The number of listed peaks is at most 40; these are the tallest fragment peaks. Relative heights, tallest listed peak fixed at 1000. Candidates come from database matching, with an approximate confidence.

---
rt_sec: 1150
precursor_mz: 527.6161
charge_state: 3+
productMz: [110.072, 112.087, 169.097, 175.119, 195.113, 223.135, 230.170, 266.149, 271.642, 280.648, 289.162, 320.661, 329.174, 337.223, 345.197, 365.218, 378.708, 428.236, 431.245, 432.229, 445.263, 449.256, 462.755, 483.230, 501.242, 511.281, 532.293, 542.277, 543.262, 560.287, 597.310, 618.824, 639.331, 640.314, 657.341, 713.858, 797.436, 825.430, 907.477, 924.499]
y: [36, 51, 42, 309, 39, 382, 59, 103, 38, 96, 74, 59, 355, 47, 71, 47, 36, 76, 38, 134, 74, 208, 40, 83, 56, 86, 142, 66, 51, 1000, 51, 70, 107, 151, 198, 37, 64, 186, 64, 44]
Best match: (tmt)-DSQPPAVPDNRR
Match probability: 0.99
Calculated mass: 1579.8270 Da; Backbone bonds with an ion: 9 of 11; Species: Rattus norvegicus; Measured neutral mass: 1579.826 Da
Explained peaks: imm. R-NH3 = 112.087, int(PA) = 169.097, y1+ = 175.119, int(PP) = 195.113, y3++ = 223.135, tag ion = 230.170, int(PPA) = 266.149, y4-H2O++ = 271.642, y4++ = 280.648, y5-NH3++ = 320.661, y5++ = 329.174, b1+ = 345.197, int(PPAV) = 365.218, y6++ = 378.708, y3-NH3+ = 428.236, b2+ = 432.229, y3+ = 445.263, y8++ = 462.755, int(PDNR) = 483.230, y9++ = 511.281, a3+ = 532.293, b3-H2O+ = 542.277, b3-NH3+ = 543.262, b3+ = 560.287, y11++ = 618.824, b4-H2O+ = 639.331, b4-NH3+ = 640.314, b4+ = 657.341, a6+ = 797.436, b6+ = 825.430, b7-NH3+ = 907.477, b7+ = 924.499

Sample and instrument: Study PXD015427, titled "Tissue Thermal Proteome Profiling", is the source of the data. Source species: Rattus norvegicus. Proteins were subjected to digestion with trypsin. Instrument and fragmentation method: Q Exactive, HCD.